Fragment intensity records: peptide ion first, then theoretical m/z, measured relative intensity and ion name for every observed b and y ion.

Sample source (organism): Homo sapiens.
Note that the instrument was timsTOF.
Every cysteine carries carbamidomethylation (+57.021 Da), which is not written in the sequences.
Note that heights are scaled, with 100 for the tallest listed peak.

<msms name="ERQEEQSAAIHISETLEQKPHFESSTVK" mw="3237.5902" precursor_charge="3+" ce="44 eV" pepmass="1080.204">
<m_z>347.229 580.309 672.295 696.847 976.471 1031.516 1104.548 1529.796</m_z>
<rel>43 100 33 99 87 49 60 23</rel>
<label>"y3" "y10^2+" "b5" "b12^2+" "b17^2+" "y9" "b19^2+" "y13"</label>
</msms>

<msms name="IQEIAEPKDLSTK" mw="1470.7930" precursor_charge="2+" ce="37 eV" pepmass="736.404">
<m_z>242.150 371.193 484.277 555.314 909.504 917.494 988.531 1101.615 1230.658</m_z>
<rel>83 31 26 83 18 35 100 42 25</rel>
<label>"b2" "b3" "b4" "b5" "b8" "y8" "y9" "y10" "y11"</label>
</msms>

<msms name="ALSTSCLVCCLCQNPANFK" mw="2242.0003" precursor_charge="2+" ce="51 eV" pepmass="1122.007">
<m_z>576.314 690.357 733.355 818.416 832.423 978.446 1251.561</m_z>
<rel>72 60 100 36 26 17 53</rel>
<label>"y5" "y6" "b7" "y7" "b8" "y8" "y10"</label>
</msms>

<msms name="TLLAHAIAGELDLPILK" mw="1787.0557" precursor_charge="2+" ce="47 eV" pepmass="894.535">
<m_z>260.197 328.223 373.281 399.260 470.334 536.319 583.418 607.356 720.440 791.477 811.529 848.499 940.571 997.593 1068.630 1181.714 1205.652 1252.751 1318.737 1389.810 1460.847 1528.873</m_z>
<rel>36 49 15 26 100 22 29 43 43 24 25 29 30 10 32 21 13 19 20 13 12 17</rel>
<label>"y2" "b3" "y3" "b4" "y4" "b5" "y5" "b6" "b7" "b8" "y7" "b9" "y8" "y9" "y10" "y11" "b12" "y12" "b13" "y13" "y14" "b15"</label>
</msms>

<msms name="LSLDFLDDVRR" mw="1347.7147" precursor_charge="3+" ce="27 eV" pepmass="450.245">
<m_z>330.675 331.220 387.217 430.288 460.751 518.265 545.315 574.807 576.303 618.323 660.342 773.426 1018.509</m_z>
<rel>100 41 78 69 88 45 45 54 23 54 25 30 28</rel>
<label>"y5^2+" "y2" "y6^2+" "y3" "y7^2+" "y8^2+" "y4" "y9^2+" "b5" "y10^2+" "y5" "y6" "b9"</label>
</msms>

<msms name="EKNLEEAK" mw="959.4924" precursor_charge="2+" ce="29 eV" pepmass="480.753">
<m_z>218.150 347.193 372.188 476.235 589.319 614.314 703.362 743.357 814.394 831.457</m_z>
<rel>96 100 74 42 59 43 65 40 41 55</rel>
<label>"y2" "y3" "b3" "y4" "y5" "b5" "y6" "b6" "b7" "y7"</label>
</msms>

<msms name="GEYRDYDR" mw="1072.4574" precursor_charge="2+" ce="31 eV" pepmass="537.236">
<m_z>350.135 453.209 506.236 568.236 621.263 784.326 899.353</m_z>
<rel>29 65 42 85 66 35 100</rel>
<label>"b3" "y3" "b4" "y4" "b5" "b6" "b7"</label>
</msms>

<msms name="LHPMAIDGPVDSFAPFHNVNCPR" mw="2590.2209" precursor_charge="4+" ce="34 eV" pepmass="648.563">
<m_z>448.711 479.243 546.245 550.281 570.772 606.291 645.314 663.365 679.825 723.341 759.357 778.392 780.854 830.388 835.413 896.416 1043.484 1140.537 1211.574</m_z>
<rel>60 32 20 31 100 63 36 28 30 20 24 35 24 38 33 44 15 35 11</rel>
<label>"y7^2+" "b4" "y4" "b5" "y9^2+" "y10^2+" "y5" "b6" "y11^2+" "y12^2+" "y6" "b7" "y13^2+" "y14^2+" "b8" "y7" "y8" "y9" "y10"</label>
</msms>